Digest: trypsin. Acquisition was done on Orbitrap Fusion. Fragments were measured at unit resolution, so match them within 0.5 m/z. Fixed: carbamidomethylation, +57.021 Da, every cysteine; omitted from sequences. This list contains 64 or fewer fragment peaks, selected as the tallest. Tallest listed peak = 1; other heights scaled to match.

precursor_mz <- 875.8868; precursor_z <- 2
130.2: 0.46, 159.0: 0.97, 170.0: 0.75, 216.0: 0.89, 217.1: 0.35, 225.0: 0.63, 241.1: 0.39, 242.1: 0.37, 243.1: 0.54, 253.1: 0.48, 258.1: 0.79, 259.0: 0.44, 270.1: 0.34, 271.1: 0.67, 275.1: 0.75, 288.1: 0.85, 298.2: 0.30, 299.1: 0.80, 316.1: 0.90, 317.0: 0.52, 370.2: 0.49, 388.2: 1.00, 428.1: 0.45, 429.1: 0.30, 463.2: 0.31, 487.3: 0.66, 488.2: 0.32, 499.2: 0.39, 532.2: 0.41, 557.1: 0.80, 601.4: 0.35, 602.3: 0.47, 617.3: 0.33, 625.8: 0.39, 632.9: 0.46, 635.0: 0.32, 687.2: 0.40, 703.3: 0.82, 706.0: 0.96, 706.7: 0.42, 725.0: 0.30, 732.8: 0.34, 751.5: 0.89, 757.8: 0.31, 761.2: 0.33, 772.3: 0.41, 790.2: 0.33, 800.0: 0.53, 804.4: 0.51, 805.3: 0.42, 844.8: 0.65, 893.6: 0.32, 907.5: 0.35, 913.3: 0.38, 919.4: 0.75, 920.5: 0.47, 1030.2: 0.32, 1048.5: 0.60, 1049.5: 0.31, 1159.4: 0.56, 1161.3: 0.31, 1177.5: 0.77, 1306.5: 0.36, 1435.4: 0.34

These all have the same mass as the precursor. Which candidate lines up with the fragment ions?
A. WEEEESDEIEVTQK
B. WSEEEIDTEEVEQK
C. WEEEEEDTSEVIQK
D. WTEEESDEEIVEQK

C
Matched b and y fragment ions: 8 for A, 3 for B, 11 for C and 3 for D.

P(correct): 0.99
Ion assignments:
ion	m/z
y2	275.1
y3	388.2
y4	487.3
y7	804.4
y8	919.4
y9	1048.5
y10	1177.5
y11	1306.5
b2	316.1
b5	703.3
y3-H2O	370.2
a2	288.1
y8 isotope	920.5
y9 isotope	1049.5